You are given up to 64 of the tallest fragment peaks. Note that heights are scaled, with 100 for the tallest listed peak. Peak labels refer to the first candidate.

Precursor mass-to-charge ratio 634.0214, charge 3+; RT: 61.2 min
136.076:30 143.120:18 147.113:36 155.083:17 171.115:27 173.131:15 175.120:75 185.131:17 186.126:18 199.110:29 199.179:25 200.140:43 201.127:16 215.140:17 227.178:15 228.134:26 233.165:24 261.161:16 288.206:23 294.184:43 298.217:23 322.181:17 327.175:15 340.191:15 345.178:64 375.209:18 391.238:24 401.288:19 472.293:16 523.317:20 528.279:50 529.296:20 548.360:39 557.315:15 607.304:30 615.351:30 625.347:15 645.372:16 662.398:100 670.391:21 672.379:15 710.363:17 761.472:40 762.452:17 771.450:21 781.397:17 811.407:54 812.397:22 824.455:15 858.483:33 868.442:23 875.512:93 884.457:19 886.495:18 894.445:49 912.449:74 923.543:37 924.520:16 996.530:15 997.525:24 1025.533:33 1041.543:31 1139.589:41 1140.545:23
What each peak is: 155.083 [int(PG)] | 175.120 [y1] | 200.140 [int(LN-CO)] | 215.140 [int(TL)] | 227.178 [int(LL)] | 228.134 [int(LN)] | 233.165 [int(FL-CO)] | 261.161 [int(FL)] | 288.206 [y2] | 401.288 [y3] | 528.279 [b4] | 548.360 [y4] | 645.372 [y5-NH3] | 662.398 [y5] | 761.472 [y6] | 811.407 [b7] | 858.483 [y7-NH3] | 875.512 [y7] | 884.457 [a8] | 894.445 [b8-H2O] | 912.449 [b8] | 1025.533 [b9] | 1139.589 [b10]
Peptide call: [+27.9949]-TELRPGETLNVNFLLR (more likely than not)
Measured neutral mass: 1899.042 Da

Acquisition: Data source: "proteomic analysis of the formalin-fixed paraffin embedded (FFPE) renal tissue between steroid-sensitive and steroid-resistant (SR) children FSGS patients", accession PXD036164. In terms of species, the sample is from Homo sapiens. Recorded for this sample: material: kidney biopsy, formalin-fixed paraffin-embedded; clinical group: focal segmental glomerulosclerosis (children). Digestion of the proteins employed trypsin. Fragment spectra were generated by HCD and measured on Q Exactive HF.